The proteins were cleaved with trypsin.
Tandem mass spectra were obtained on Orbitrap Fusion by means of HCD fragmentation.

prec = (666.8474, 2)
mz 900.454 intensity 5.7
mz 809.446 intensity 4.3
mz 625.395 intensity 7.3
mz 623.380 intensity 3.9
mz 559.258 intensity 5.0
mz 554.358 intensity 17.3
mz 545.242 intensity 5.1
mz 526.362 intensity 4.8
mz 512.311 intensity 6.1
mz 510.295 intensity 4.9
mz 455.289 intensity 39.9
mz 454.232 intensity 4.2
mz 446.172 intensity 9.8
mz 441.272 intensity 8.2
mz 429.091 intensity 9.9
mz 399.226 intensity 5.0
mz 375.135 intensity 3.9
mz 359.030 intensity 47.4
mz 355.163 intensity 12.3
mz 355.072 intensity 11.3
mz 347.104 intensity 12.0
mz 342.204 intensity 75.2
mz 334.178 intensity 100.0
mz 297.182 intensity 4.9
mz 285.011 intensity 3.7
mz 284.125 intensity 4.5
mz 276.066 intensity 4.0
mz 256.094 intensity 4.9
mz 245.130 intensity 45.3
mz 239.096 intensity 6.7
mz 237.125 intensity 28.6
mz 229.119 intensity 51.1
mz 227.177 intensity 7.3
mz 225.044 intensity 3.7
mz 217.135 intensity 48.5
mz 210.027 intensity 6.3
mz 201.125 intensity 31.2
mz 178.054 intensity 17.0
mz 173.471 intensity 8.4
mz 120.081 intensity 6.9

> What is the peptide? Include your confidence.
DILLVADC(+57.02)VPFA
Estimated confidence: 0.99
Close rivals: none found

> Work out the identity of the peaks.
y2 = 237.125, y3 = 334.178, b2 = 229.119, b3 = 342.204, b4 = 455.289, b5 = 554.358, b6 = 625.395, b8 = 900.454, a2 = 201.125, a5 = 526.362, internal PF-CO = 217.135, internal IL = 227.177, internal PF = 245.130, internal DC(+57.02) = 276.066, internal ADC(+57.02) = 347.104, internal DC(+57.02)V = 375.135, internal LVAD = 399.226, internal VADC(+57.02) = 446.172, F immonium = 120.081